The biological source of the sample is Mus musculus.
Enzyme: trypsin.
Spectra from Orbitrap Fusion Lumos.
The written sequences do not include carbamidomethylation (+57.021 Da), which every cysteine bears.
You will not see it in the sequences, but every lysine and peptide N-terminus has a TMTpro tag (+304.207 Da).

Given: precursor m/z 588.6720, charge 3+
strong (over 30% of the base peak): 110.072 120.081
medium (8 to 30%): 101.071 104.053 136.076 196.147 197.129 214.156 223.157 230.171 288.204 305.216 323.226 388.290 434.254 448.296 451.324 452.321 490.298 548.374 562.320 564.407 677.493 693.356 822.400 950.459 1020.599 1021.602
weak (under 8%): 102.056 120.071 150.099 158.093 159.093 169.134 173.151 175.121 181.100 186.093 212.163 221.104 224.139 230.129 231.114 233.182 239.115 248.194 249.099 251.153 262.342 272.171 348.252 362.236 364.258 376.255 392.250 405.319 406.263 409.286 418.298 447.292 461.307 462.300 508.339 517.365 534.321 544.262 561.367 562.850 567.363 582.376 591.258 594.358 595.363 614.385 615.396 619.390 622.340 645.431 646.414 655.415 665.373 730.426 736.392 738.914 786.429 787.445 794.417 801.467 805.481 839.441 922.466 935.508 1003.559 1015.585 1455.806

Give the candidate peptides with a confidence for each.
EQMEQHLKL (confident, 99%)

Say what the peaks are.
imm(Q) 101.071 | imm(E) 102.056 | imm(M) 104.053 | imm(H) 110.072 | tag ion 305.216 | a1 406.263 | b1 434.254 | a2 534.321 | b6²⁺ 544.262 | b2 562.320 | y2 564.407 | a3 665.373 | y3 677.493 | b3 693.356 | b4 822.400 | a5 922.466 | b5 950.459